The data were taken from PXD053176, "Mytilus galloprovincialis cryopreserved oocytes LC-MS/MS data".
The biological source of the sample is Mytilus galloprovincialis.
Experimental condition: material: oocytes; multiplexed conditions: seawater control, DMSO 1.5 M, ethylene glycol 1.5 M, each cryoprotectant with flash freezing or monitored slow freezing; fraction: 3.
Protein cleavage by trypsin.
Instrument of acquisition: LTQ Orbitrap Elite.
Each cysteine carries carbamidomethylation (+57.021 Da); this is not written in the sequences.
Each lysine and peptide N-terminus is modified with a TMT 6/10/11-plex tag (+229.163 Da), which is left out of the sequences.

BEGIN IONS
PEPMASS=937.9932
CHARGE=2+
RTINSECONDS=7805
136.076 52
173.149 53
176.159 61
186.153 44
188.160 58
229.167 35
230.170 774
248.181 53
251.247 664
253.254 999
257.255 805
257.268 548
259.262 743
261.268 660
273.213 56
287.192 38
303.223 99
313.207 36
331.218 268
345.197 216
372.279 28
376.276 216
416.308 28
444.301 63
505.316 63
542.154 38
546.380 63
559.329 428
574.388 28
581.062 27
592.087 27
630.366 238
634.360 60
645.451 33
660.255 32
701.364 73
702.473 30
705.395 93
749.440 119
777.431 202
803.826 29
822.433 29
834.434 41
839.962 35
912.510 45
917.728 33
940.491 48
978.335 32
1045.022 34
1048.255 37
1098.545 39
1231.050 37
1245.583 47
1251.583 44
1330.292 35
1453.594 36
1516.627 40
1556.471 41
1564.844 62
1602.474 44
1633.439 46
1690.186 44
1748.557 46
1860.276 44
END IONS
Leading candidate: TIDAFYTEAEEK
How sure: confident
Chemical formula: C79[13C]8H133N15[15N]2O28
Theoretical neutral mass: 1873.9715 Da
Error: +0.2 ppm
Share of listed intensity explained: 31%
Measured neutral mass: 1873.972 Da
Order not shown by the fragments: none
What each peak is: y1 (376.276), y2 (505.316), y3 (634.360), y4 (705.395), y5 (834.434), y7 (1098.545), b1 (331.218), b2 (444.301), b3 (559.329), b4 (630.366), b5 (777.431), b6 (940.491), a1 (303.223), a2 (416.308), a5 (749.440), Y immonium (136.076), whole tag (230.170)